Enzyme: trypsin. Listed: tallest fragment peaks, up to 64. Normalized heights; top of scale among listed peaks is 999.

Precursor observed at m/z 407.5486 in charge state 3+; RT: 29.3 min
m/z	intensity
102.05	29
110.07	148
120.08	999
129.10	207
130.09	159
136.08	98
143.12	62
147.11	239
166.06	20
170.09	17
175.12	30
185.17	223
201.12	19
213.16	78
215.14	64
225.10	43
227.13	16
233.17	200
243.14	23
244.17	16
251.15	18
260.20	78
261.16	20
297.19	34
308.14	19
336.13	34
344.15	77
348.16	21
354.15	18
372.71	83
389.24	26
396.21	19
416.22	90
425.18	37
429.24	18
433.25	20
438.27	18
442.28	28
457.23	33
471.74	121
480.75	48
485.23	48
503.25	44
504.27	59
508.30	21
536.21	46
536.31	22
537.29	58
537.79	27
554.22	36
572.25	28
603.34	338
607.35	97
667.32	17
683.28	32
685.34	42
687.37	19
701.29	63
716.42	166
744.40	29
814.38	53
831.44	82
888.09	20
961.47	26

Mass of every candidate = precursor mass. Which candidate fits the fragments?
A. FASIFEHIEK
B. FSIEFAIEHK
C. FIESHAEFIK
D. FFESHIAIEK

C - FIESHAEFIK.

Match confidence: 0.99
Peak identities: {"120.08": "Imm-F", "147.11": "y(1)", "129.10": "y(1)-H2O", "233.17": "a(2)", "130.09": "y(1)-NH3", "110.07": "Imm-H", "471.74": "y(8)-H2O(2+)", "607.35": "y(5)", "416.22": "y(7)(2+)", "372.71": "y(6)(2+)", "831.44": "y(7)", "260.20": "y(2)", "215.14": "internal IE-CO", "537.29": "y(9)(2+)", "814.38": "b(7)", "480.75": "y(8)(2+)", "225.10": "internal SH", "685.34": "b(6)", "102.05": "Imm-E", "744.40": "y(6)", "243.14": "internal IE", "536.31": "y(4)", "261.16": "b(2)", "667.32": "b(6)-H2O"}
Likely also present: VLVDEIK (2+, m/z 408.25): b(2) 213.16, y(3) 389.24, y(4) 504.27, y(5) 603.34, y(6) 716.42